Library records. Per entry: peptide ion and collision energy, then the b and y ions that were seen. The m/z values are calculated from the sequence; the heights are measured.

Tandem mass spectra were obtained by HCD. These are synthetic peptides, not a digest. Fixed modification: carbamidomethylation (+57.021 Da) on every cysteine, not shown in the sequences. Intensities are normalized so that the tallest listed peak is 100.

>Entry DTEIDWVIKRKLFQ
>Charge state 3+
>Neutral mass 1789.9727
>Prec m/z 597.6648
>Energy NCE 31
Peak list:
[147.076, 7] (y1)
[217.082, 26] (b2)
[268.166, 4] (y4++)
[294.145, 8] (y2)
[346.124, 11] (b3)
[466.806, 6] (y7++)
[516.340, 7] (y8++)
[609.380, 35] (y9++)
[666.893, 66] (y10++)
[723.435, 88] (y11++)
[749.425, 4] (b12++)
[787.956, 100] (y12++)
[819.520, 7] (y6)
[838.480, 4] (y13++)
[932.604, 9] (y7)
[1031.672, 4] (y8)

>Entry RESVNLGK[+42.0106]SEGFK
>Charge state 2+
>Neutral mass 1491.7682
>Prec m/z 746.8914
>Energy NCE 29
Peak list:
[147.113, 67] (y1)
[286.151, 6] (b2)
[294.181, 33] (y2)
[351.203, 100] (y3)
[463.756, 6] (b8++)
[472.251, 19] (b4)
[480.245, 23] (y4)
[507.272, 14] (b9++)
[567.277, 60] (y5)
[586.294, 26] (b5)
[600.304, 23] (b11++)
[673.839, 5] (b12++)
[699.378, 54] (b6)
[756.400, 26] (b7)
[794.404, 46] (y7)
[907.488, 13] (y8)
[926.505, 88] (b8)
[1013.537, 28] (b9)
[1021.531, 18] (y9)
[1142.580, 96] (b10)
[1199.601, 87] (b11)
[1207.632, 5] (y11)
[1346.670, 70] (b12)

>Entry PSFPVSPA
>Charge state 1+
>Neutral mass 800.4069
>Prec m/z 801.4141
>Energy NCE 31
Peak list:
[185.092, 24] (b2)
[187.108, 53] (y2)
[274.140, 92] (y3)
[332.160, 49] (b3)
[429.213, 38] (b4)
[470.261, 100] (y5)
[528.282, 29] (b5)
[615.314, 44] (b6)
[617.329, 26] (y6)

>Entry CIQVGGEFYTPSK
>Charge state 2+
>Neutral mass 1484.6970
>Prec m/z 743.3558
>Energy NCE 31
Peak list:
[147.113, 14] (y1)
[234.145, 13] (y2)
[274.122, 69] (b2)
[331.198, 96] (y3)
[402.181, 98] (b3)
[432.245, 32] (y4)
[501.249, 12] (b4)
[558.270, 2] (b5)
[595.309, 14] (y5)
[606.798, 1] (y11++)
[615.292, 1] (b6)
[742.377, 18] (y6)
[744.334, 2] (b7)
[871.420, 3] (y7)
[928.441, 18] (y8)
[985.463, 100] (y9)
[1054.466, 2] (b9)
[1084.531, 56] (y10)
[1155.514, 2] (b10)
[1212.589, 41] (y11)
[1252.567, 1] (b11)

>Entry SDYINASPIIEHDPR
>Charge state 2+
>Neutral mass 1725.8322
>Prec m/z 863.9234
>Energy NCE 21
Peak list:
[175.119, 1] (y1)
[272.172, 100] (y2)
[366.130, 11] (b3)
[387.199, 3] (y3)
[479.214, 5] (b4)
[524.258, 3] (y4)
[593.257, 2] (b5)
[624.820, 5] (y11++)
[653.300, 8] (y5)
[664.294, 7] (b6)
[681.362, 4] (y12++)
[751.326, 6] (b7)
[762.894, 10] (y13++)
[766.384, 2] (y6)
[961.463, 1] (b9)
[976.521, 24] (y8)
[1063.553, 13] (y9)
[1074.547, 2] (b10)
[1134.590, 6] (y10)
[1248.633, 10] (y11)
[1340.648, 1] (b12)
[1455.675, 43] (b13)

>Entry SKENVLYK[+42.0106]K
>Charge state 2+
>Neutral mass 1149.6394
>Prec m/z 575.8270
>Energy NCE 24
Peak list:
[147.113, 17] (y1)
[216.134, 43] (b2)
[317.218, 23] (y2)
[345.177, 16] (b3)
[459.220, 4] (b4)
[480.282, 36] (y3)
[502.774, 3] (b8++)
[532.311, 19] (y8++)
[558.288, 18] (b5)
[593.366, 43] (y4)
[671.372, 17] (b6)
[692.434, 12] (y5)
[806.477, 41] (y6)
[834.436, 13] (b7)
[935.520, 100] (y7)
[1004.541, 20] (b8)

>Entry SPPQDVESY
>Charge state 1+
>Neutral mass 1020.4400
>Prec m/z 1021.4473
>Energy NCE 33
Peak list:
[182.081, 8] (y1)
[185.092, 68] (b2)
[269.113, 7] (y2)
[282.145, 16] (b3)
[410.203, 31] (b4)
[525.230, 60] (b5)
[624.299, 75] (b6)
[753.341, 39] (b7)
[837.362, 38] (y7)
[840.373, 9] (b8)
[934.415, 100] (y8)

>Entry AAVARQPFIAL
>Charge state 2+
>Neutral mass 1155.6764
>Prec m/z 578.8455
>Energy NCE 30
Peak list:
[132.102, 32] (y1)
[143.081, 13] (b2)
[203.139, 90] (y2)
[242.150, 13] (b3)
[299.177, 8] (b6++)
[313.187, 5] (b4)
[316.223, 8] (y3)
[347.703, 24] (b7++)
[421.238, 57] (b8++)
[469.288, 13] (b5)
[477.780, 25] (b9++)
[513.298, 9] (b10++)
[560.344, 7] (y5)
[597.347, 34] (b6)
[694.399, 2] (b7)
[841.468, 100] (b8)
[844.504, 8] (y7)
[915.541, 19] (y8)
[954.552, 91] (b9)
[1014.609, 7] (y9)
[1025.589, 21] (b10)

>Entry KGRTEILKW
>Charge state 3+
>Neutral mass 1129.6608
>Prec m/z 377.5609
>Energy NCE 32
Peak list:
[186.124, 6] (b2)
[205.097, 88] (y1)
[286.661, 18] (b5++)
[333.192, 41] (y2)
[343.203, 12] (b6++)
[399.745, 18] (b7++)
[443.272, 6] (b4)
[446.276, 12] (y3)
[501.790, 41] (y8++)
[572.315, 53] (b5)
[685.399, 59] (b6)
[688.403, 6] (y5)
[798.483, 100] (b7)

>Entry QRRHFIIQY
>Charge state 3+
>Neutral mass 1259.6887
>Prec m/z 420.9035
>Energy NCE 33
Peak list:
[182.081, 32] (y1)
[289.667, 8] (b4++)
[363.201, 37] (b5++)
[419.743, 100] (b6++)
[441.268, 3] (b3)
[476.285, 58] (b7++)
[540.315, 32] (b8++)
[725.395, 1] (b5)
[838.479, 2] (b6)